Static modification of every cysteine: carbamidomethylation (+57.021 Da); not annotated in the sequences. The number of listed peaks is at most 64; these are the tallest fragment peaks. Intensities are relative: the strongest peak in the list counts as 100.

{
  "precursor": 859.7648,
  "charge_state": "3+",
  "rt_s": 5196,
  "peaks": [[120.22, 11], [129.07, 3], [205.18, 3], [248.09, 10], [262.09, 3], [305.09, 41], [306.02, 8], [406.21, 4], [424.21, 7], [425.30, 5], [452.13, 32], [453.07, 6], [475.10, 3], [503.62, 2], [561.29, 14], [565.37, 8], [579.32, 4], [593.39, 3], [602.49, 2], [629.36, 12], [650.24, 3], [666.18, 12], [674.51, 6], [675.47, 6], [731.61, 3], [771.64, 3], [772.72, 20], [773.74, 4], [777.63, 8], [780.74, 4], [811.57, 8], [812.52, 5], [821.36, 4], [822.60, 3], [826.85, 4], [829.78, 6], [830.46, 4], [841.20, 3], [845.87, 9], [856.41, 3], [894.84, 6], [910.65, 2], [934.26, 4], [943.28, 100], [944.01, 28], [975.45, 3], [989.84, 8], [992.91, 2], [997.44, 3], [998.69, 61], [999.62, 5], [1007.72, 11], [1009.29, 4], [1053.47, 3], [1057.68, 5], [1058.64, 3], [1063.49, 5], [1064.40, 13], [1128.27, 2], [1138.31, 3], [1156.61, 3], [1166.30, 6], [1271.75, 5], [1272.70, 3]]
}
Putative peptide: [+43.0058]-GFGFIQPEDGSKDVFVHISAVER (strong, 90%)
Elemental formula: C116H173N31O36
Share of listed intensity explained: 52%
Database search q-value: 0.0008
Protein match: Cold-shock protein (cspE, A0A1S1P5F5)
Location: 14-36
Fragment assignments: 120.22 [imm. F], 248.09 [b2], 305.09 [b3], 452.13 [b4], 453.07 [b4 iso1], 561.29 [y5], 565.37 [b5], 629.36 [y17^3+ or b17-H2O^3+], 674.51 [y6], 772.72 [y14^2+], 777.63 [y21^3+], 811.57 [y7], 812.52 [y7 iso1], 910.65 [y8], 943.28 [y17^2+], 1009.29 [b18^2+], 1057.68 [y9], 1058.64 [y9 iso1], 1156.61 [y10], 1271.75 [y11], 1272.70 [y11 iso1]

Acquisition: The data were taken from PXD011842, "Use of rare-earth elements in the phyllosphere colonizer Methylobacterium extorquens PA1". The sample comes from Methylorubrum extorquens PA1. Sample details: strain: PA1; material: bacterial cells. Protease: trypsin. Which instrument and fragmentation? Orbitrap Fusion and HCD. MS2 resolution: low (0.5 m/z tolerance).